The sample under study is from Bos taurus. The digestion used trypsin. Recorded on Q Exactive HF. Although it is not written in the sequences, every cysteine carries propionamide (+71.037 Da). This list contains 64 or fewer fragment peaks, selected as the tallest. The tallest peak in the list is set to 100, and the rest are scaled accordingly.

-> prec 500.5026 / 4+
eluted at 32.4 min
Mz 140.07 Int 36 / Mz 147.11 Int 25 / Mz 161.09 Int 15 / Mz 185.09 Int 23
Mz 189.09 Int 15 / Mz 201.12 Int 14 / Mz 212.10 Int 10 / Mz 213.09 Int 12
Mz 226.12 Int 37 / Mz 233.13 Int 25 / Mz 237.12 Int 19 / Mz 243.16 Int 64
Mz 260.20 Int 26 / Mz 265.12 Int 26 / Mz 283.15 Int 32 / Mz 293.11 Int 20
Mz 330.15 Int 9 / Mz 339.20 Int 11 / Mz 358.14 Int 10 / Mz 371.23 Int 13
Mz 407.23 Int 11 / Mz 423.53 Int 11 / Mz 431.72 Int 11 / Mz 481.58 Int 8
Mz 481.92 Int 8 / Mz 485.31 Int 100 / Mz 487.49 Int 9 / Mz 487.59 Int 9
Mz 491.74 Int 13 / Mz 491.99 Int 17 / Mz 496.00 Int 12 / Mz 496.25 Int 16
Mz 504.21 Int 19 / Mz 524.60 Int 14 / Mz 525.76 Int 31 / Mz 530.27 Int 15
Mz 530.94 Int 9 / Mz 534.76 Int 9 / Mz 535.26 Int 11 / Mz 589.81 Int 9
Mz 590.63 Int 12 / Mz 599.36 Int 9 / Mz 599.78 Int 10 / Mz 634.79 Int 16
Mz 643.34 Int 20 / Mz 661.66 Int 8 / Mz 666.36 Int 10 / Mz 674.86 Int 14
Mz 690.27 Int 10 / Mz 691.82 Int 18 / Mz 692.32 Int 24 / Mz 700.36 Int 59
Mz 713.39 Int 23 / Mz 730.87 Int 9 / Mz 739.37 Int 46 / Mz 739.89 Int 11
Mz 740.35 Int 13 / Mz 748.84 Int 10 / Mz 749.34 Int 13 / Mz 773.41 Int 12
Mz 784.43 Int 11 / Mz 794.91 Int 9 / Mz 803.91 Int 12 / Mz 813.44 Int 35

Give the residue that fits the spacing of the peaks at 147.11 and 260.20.
Gap 113.09: leucine or isoleucine (L/I), residue mass 113.08.

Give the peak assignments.
485.31 (y4) | 243.16 (y4++) | 226.12 (int PQ) | 265.12 (int TY) | 260.20 (y2) | 147.11 (y1) | 692.32 (b12-H2O++ M+1) | 713.39 (y6) | 293.11 (int YE) | 504.21 (b4-H2O) | 237.12 (int TY-CO) | 691.82 (b12-H2O++) | 634.79 (b11-H2O++) | 496.25 (prec-NH3++++) | 674.86 (y12++) | 749.34 (b13-NH3++) | 371.23 (y3-NH3) | 496.00 (prec-H2O++++) | 803.91 (y14++) | 213.09 (b2-NH3) | 590.63 (y15+++) | 784.43 (y7) | 339.20 (int PQL) | 535.26 (b9-H2O++ M+1) | 212.10 (b2-H2O) | 666.36 (y12-NH3++) | 748.84 (b13-H2O++) | 690.27 (b6-H2O) | 534.76 (b9-H2O++) | 730.87 (y13-NH3++) | 589.81 (y10++) | 794.91 (y14-H2O++)

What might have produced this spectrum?
QTYEEGLKHEANNPQLK
Confidence in the match: confident, 99%

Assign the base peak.
m/z 485.31 is identified as y4, representing the last 4 residues (PQLK), charge 1+.

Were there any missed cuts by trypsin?
1: after K8.

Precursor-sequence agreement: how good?
The calculated m/z equals 500.5024; accordingly, the error equals +0.3 ppm.